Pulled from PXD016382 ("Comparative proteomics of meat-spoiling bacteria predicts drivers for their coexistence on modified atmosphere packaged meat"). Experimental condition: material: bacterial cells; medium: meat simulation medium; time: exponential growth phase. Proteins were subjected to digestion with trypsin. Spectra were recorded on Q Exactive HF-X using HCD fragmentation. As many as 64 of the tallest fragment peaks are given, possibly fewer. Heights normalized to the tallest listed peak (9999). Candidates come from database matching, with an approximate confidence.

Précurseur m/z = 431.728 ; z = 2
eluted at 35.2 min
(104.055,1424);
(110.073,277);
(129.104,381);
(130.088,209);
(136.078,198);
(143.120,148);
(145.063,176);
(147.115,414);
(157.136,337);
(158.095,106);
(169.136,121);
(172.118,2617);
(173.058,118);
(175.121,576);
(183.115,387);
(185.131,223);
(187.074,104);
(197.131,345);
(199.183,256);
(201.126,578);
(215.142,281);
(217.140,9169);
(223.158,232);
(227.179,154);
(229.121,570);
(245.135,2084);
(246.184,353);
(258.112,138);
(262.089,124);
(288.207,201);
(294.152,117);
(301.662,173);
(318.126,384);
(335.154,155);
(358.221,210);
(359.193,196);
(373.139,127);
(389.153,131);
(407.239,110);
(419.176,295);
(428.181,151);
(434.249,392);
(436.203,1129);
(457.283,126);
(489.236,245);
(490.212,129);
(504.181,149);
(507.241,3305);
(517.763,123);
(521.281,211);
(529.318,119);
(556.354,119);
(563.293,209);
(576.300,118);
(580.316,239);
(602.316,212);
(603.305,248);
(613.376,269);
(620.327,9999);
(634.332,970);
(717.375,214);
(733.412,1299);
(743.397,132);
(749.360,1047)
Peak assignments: 147.115 y1 +K, 246.184 y2 +V, 434.249 y4 +GM, 563.293 y5 +E, 634.332 y6 +A, 749.360 y7 +D, 229.121 b2 +LD, 129.104 y1-H2O, 130.088 y1-NH3, 201.126 a2, 104.055 immonium M
Candidates, best first: {"LDAEGMVK": "90%"}
PTMs: none
Chemical formula: C36H63N9O13S
Monoisotopic mass: 861.4266 Da
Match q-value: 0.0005
Protein: Enolase (eno, A0A2R7ZY60)
Residues the ladder does not order: G5-M6